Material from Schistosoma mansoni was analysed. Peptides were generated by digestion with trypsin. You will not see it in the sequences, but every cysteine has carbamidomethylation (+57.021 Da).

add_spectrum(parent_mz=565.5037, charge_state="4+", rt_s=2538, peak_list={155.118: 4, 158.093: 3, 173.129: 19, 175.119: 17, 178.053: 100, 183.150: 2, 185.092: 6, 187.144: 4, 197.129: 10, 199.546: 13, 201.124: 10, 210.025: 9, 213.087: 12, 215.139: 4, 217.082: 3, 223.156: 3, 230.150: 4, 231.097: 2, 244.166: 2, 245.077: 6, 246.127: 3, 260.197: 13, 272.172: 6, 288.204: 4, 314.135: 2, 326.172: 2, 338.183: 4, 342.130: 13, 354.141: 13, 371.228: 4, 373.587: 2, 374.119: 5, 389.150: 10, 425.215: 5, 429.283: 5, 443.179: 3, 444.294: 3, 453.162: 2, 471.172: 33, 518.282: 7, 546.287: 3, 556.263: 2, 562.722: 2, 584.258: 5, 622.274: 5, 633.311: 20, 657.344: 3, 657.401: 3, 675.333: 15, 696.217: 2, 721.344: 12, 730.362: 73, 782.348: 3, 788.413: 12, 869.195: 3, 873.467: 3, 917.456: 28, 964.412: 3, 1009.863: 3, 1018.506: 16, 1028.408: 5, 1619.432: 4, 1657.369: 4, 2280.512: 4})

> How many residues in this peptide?
Residues: 18.

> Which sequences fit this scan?
  SIHHM(ox)VCM(ox)CLDIPDEEIK 99%

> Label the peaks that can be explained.
730.362 (y6), 471.172 (internal PDEE), 633.311 (y5), 173.129 (a2), 260.197 (y2), 342.130 (internal PDE), 721.344 (b6), 389.150 (internal CLD), 201.124 (b2), 518.282 (y4), 374.119 (internal DEE), 622.274 (b5), 584.258 (internal PDEEI), 1028.408 (b8), 338.183 (b3), 371.228 (y3-H2O), 964.412 (b8-CH4SO), 657.344 (b6-CH4SO), 326.172 (internal DIP)
Probable co-eluting peptide: ITELEEELR, charge 2, m/z 566.30; its peaks: 175.119 (y1), 215.139 (b2), 288.204 (y2), 546.287 (y4), 675.333 (y5), 788.413 (y6), 917.456 (y7), 1018.506 (y8)